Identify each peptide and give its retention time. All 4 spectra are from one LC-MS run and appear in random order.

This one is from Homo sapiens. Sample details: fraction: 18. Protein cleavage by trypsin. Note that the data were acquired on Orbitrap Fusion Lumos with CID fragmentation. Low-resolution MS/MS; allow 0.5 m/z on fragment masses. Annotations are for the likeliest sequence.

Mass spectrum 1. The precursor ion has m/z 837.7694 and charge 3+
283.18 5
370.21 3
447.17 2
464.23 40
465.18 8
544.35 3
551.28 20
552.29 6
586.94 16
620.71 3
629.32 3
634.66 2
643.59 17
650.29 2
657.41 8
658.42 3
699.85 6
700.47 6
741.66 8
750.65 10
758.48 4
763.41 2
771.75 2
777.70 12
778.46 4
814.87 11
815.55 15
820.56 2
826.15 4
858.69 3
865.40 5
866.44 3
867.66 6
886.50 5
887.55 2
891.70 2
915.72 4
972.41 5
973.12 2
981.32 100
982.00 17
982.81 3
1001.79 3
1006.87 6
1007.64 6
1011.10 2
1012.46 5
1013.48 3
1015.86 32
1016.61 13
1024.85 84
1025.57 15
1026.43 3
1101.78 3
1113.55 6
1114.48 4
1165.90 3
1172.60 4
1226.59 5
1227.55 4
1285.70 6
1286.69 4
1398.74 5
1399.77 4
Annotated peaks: y4 = 464.23; y5 = 551.28; y8 = 865.40; y9 = 1012.46; y10 = 1113.55; y11 = 1226.59; b3 = 544.35; b4 = 657.41; b5 = 758.48; b6 = 886.50; b9 = 1172.60; b9²⁺ = 586.94; b10 = 1285.70; b10²⁺ = 643.59; b11 = 1398.74; b12²⁺ = 750.65; b14²⁺ = 867.66; b16²⁺ = 981.32; b17²⁺ = 1024.85; b19²⁺ = 1101.78; y4-NH3 = 447.17; b13-H2O²⁺ = 814.87; b17-H2O²⁺ = 1015.86; y4 iso1 = 465.18; y5 iso1 = 552.29; b4 iso1 = 658.42; y8 iso1 = 866.44; b6 iso1 = 887.55; y9 iso1 = 1013.48; y10 iso1 = 1114.48; y11 iso1 = 1227.55; b10 iso1 = 1286.69; b11 iso1 = 1399.77
Possible peptides:
1) (tmt)-SNLLTQDNGILTFSNLSPGQY [confident]
Retention time: 141.0 min

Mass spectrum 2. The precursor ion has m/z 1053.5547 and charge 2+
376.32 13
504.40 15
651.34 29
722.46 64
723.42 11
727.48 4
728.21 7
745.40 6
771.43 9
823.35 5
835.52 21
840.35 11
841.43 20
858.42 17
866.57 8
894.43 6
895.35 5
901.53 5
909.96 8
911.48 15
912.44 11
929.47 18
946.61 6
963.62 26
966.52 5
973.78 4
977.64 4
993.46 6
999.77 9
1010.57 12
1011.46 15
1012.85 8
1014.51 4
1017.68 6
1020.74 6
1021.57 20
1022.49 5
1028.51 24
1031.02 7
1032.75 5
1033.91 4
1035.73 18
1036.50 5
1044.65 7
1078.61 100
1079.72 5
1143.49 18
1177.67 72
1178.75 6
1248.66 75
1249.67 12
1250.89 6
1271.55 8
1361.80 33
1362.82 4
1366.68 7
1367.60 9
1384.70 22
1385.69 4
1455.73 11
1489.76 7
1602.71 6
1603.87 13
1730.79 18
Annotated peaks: y1 = 376.32; y2 = 504.40; y3 = 651.34; y4 = 722.46; y5 = 835.52; y6 = 963.62; y7 = 1078.61; y8 = 1177.67; y9 = 1248.66; y10 = 1361.80; y11 = 1489.76; y12 = 1603.87; y13²⁺ = 866.57; y14²⁺ = 909.96; b8 = 858.42; b9 = 929.47; b10 = 1028.51; b11 = 1143.49; b12 = 1271.55; b13 = 1384.70; b14 = 1455.73; b15 = 1602.71; b16 = 1730.79; y6-NH3 = 946.61; b7-NH3 = 728.21; b8-H2O = 840.35; b8-NH3 = 841.43; b9-H2O = 911.48; b10-H2O = 1010.57; b10-NH3 = 1011.46; b13-H2O = 1366.68; b13-NH3 = 1367.60; precursor-H2O²⁺ = 1044.65; y4 iso1 = 723.42; y7 iso1 = 1079.72; y8 iso1 = 1178.75; y9 iso1 = 1249.67; y10 iso1 = 1362.82; b13 iso1 = 1385.69
Possible peptides:
1) TGESQNQLAVDQIAFQK(tmt) [confident]
Retention time: 83.9 min

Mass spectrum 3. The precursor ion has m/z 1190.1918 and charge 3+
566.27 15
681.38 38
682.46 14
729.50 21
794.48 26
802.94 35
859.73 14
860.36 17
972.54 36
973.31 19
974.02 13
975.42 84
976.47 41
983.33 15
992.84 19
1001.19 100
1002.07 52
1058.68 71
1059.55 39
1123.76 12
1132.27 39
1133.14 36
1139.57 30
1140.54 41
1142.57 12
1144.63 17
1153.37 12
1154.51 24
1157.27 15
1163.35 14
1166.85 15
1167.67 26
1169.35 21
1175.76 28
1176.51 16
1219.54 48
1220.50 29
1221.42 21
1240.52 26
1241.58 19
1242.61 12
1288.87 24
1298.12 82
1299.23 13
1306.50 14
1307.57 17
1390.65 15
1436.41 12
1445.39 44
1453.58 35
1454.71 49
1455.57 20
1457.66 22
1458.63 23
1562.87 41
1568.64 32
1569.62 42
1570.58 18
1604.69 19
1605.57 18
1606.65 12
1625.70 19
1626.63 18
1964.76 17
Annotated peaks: y2 = 566.27; y3 = 681.38; y4 = 794.48; y7 = 1139.57; y8 = 1240.52; y10 = 1457.66; y10²⁺ = 729.50; y11 = 1604.69; y11²⁺ = 802.94; y14²⁺ = 972.54; y15²⁺ = 1001.19; y16²⁺ = 1058.68; y17²⁺ = 1132.27; y18²⁺ = 1175.76; b6 = 860.36; b7 = 975.42; b9 = 1219.54; b10 = 1306.50; b11 = 1453.58; b12 = 1568.64; b13 = 1625.70; b16 = 1964.76; b16²⁺ = 983.33; b16-H2O²⁺ = 974.02; y3 iso1 = 682.46; b7 iso1 = 976.47; b9 iso1 = 1220.50; y8 iso1 = 1241.58; y10 iso1 = 1458.63; y11 iso1 = 1605.57
Possible peptides:
1) (tmt)-SEPDDSDPFSFDGPEIM(ox)GC(cam)TGC(cam)QIDW(kyn)K(tmt) [fairly confident]
Retention time: 117.8 min

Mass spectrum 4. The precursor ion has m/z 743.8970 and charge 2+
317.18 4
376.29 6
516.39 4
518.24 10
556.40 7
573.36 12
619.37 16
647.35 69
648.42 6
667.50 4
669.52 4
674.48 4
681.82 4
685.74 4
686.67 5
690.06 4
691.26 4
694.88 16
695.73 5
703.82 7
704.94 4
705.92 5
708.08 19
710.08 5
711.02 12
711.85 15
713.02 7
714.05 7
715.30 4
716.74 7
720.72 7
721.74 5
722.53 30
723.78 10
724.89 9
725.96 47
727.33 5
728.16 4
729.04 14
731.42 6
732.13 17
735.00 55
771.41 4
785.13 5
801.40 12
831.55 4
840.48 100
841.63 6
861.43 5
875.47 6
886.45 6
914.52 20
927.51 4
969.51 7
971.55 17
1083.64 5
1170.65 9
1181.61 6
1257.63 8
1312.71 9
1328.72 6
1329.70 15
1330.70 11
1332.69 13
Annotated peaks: y4 = 516.39; y5 = 573.36; y8 = 840.48; y9 = 969.51; y10 = 1083.64; y11 = 1170.65; b1 = 317.18; b3 = 518.24; b4 = 647.35; b6 = 801.40; b7 = 914.52; b8 = 971.55; b10 = 1181.61; b11 = 1312.71; y5-NH3 = 556.40; b5-NH3 = 727.33; a2 = 376.29; a4 = 619.37; precursor-H2O²⁺ = 735.00; b4 iso1 = 648.42; y8 iso1 = 841.63
Possible peptides:
1) (tmt)-SSNEPGIGPLMR [confident]
Retention time: 64.9 min